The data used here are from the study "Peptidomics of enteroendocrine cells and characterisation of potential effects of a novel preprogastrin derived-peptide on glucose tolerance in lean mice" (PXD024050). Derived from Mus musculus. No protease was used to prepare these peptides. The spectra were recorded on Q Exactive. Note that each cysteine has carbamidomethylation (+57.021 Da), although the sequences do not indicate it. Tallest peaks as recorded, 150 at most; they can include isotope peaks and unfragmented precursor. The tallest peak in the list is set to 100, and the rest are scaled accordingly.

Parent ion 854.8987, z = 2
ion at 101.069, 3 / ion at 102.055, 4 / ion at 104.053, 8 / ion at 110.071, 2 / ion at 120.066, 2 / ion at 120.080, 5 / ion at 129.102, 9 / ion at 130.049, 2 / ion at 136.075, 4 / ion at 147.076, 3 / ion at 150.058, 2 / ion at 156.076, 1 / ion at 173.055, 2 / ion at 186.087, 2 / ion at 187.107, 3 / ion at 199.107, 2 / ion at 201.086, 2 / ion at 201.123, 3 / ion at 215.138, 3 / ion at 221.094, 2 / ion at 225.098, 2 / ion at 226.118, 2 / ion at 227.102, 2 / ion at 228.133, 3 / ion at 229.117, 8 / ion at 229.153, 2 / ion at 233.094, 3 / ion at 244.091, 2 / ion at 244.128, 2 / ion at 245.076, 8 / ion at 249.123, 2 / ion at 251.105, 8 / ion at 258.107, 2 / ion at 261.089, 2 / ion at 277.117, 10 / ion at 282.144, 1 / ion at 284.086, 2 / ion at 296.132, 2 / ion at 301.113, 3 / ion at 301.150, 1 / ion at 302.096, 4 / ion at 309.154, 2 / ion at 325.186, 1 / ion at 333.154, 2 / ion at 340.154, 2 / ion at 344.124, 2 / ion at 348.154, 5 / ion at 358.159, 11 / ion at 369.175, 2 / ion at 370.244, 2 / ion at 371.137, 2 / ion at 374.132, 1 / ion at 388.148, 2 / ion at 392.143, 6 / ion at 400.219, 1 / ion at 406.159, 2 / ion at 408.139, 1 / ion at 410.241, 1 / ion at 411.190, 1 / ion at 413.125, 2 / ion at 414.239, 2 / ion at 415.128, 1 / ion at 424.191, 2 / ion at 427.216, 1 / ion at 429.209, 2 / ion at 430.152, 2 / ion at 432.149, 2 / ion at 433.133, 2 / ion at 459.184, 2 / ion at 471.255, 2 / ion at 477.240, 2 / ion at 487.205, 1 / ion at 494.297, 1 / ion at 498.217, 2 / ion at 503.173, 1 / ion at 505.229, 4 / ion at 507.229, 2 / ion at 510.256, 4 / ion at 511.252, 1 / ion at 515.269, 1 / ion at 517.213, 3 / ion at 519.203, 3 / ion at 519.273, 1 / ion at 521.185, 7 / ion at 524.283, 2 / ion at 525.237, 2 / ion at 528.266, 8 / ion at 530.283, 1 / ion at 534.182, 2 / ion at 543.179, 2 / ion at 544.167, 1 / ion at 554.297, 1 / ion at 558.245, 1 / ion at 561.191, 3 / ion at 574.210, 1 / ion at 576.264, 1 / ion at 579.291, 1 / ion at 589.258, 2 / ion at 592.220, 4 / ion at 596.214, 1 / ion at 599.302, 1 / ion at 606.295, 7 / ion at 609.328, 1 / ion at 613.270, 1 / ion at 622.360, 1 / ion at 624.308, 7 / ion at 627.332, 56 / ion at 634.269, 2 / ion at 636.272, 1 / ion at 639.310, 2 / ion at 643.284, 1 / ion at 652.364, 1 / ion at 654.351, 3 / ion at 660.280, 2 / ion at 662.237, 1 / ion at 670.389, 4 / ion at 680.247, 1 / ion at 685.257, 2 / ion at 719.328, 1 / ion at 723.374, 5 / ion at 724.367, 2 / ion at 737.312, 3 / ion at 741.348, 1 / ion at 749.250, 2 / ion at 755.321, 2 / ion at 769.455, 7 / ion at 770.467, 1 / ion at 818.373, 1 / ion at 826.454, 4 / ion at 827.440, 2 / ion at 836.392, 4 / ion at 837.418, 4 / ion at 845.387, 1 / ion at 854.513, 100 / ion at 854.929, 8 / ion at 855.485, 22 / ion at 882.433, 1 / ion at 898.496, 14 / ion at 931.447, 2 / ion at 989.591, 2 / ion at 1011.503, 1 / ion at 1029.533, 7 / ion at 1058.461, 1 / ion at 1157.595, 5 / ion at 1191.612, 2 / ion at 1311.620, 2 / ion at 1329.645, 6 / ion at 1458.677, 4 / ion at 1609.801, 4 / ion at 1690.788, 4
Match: KIQGGSVVEMQGDEMT (secure)
Modified residues: none; Chemical formula: C69H117N19O27S2; Error: +1.2 ppm; Backbone bonds with an ion: 9 of 15; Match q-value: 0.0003; Protein: Isocitrate dehydrogenase [NADP] cytoplasmic (Idh1, O88844); Protein positions: 4-19; Species: Mus musculus; Measured neutral mass: 1707.783 Da; Order not fixed by the main ion series: K1-Q3, G4-V7, G12-D13
Assigned peaks: [(120.07, "y1"), (251.11, "y2"), (680.25, "y6"), (370.24, "b3"), (670.39, "b7"), (769.46, "b8"), (898.50, "b9"), (1029.53, "b10"), (515.27, "b10 2+"), (1157.60, "b11"), (1329.65, "b13"), (1458.68, "b14"), (102.06, "y1-H2O"), (233.09, "y2-H2O"), (534.18, "y5-H2O"), (662.24, "y6-H2O"), (410.24, "b4-NH3"), (554.30, "b6-NH3"), (599.30, "b12-NH3 2+"), (1311.62, "b13-H2O"), (104.05, "M immonium")]